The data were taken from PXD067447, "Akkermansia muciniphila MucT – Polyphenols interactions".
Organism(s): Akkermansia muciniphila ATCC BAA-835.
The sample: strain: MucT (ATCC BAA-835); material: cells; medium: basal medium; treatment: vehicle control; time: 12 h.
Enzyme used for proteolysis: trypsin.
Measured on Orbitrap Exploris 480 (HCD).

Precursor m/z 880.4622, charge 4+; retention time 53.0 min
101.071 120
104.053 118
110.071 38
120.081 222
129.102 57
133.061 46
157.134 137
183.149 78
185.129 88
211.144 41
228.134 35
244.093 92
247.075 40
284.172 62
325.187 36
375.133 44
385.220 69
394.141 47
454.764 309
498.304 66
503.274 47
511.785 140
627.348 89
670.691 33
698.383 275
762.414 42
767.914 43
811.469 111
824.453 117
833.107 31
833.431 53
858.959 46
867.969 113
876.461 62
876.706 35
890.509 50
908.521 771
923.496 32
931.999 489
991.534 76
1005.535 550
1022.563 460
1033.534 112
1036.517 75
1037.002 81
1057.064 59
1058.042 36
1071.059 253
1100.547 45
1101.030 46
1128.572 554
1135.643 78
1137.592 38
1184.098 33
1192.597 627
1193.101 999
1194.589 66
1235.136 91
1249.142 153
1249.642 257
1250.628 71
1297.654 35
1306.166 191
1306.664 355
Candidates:
1. ALSAVVRDFFGRSQLSQFMDQINPLAELTHK: 99%
Precursor mass error: +1.6 ppm
Backbone bonds with an ion: 17 of 30
Organism: Akkermansia muciniphila
Precursor neutral mass: 3517.820 Da
Peak annotations:
101.071 → Imm-Q
104.053 → Imm-M
110.071 → Imm-H
120.081 → Imm-F
129.102 → y1-H2O
157.134 → a2
183.149 → int. PL-CO
185.129 → b2
211.144 → int. PL
228.134 → int. IN
244.093 → int. DQ
247.075 → int. MD
284.172 → y2
325.187 → b4-H2O
375.133 → int. MDQ
385.220 → y3
394.141 → int. FMD
454.764 → y8++
498.304 → y4
503.274 → y9-NH3++
511.785 → y9++
627.348 → y5
670.691 → b18+++
698.383 → y6
767.914 → b14++
811.469 → y7
824.453 → b15++
858.959 → b16-H2O++
867.969 → b16++
890.509 → y8-H2O
908.521 → y8
931.999 → b17++
1005.535 → b18++
1022.563 → y9
1071.059 → b19++
1128.572 → b20++
1135.643 → y10
1192.597 → b21++
1193.101 → b21++ M+1
1249.142 → b22++
1249.642 → b22++ M+1
1297.654 → b23-NH3++
1306.166 → b23++
1306.664 → b23++ M+1